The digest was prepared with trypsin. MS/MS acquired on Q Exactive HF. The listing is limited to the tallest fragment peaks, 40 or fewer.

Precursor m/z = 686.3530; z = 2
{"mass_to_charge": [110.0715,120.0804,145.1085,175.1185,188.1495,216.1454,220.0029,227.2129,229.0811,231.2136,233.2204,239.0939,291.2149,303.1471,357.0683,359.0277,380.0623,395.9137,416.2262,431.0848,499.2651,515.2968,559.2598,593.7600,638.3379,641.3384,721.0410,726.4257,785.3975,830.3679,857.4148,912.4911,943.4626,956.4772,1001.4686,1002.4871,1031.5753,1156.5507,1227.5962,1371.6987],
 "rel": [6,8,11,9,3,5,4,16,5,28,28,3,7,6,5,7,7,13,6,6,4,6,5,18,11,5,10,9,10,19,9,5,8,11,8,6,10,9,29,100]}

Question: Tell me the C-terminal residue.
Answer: Arginine, written R.

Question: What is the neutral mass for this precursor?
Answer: (m/z − 1.00728) × 2 = 1370.691 Da.

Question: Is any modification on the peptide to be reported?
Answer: Yes - an iTRAQ 4-plex tag on the N-terminus.

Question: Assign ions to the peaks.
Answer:
y1+ 175.1185
y5+ 641.3384
y7+ 857.4148
y8+ 956.4772
y10+ 1156.5507
b1+ 216.1454
b3+ 416.2262
b4+ 515.2968
a1+ 188.1495
p+ 1371.6987
immonium F 120.0804
tag ion 145.1085

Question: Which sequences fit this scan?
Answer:
* (+144.10)-AAEVSEFFATR - 99%

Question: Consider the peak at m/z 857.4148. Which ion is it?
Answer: Assignment for m/z 857.4148: y7+, i.e. the last 7 residues (SEFFATR), charge 1+.

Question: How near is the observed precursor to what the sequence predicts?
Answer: Against the calculated m/z of 686.3549, the error is -2.7 ppm.

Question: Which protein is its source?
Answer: Aminopeptidase (TRITD_4Bv1G005180, A0A9R0W827, Triticum turgidum), residues 852 to 862; it is shared, with other genes numbering 2.